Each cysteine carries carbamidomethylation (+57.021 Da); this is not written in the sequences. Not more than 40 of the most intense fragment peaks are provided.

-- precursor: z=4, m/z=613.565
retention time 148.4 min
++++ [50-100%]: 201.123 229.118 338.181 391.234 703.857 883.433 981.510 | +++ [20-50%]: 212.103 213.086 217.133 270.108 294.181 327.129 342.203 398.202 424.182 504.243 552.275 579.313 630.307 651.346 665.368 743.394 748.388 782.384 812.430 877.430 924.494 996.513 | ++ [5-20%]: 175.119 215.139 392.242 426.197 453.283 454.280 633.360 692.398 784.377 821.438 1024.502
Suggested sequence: VEGAFPVTMLPGDGVGPELMHAVK (probable, 90%)
Mods: none
Monoisotopic mass: 2450.2338 Da
Matched intensity: 32%
Backbone bonds with an ion: 6 of 23
From protein: Isocitrate dehydrogenase [NAD] subunit, mitochondrial (Idh3b, Q91VA7)
Observed mass: 2450.231 Da
Residues the ladder does not order: V1-E2, G3-F5, P6-L10, P11-V15, P17-M20, H21-K24
Assigned peaks: 201.123 a2; 229.118 b2; 981.510 y9; 703.857 y14(2+); 327.129 PGDG internal; 924.494 y8; 270.108 PGD internal; 504.243 b5; 454.280 y4; 426.197 PGDGV internal
Probably co-isolated: KIPNPDFFEDLEPFK [z=3] - 294.181 y2; 391.234 y3; 453.283 b4; 633.360 y5; 748.388 y6; 812.430 b7; 877.430 y7; 1024.502 y8

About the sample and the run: Species sampled: Mus musculus. Experimental condition: genotype: wild type. The digesting enzyme was trypsin. The mass spectrometer used was Q Exactive Plus, with HCD as the fragmentation method.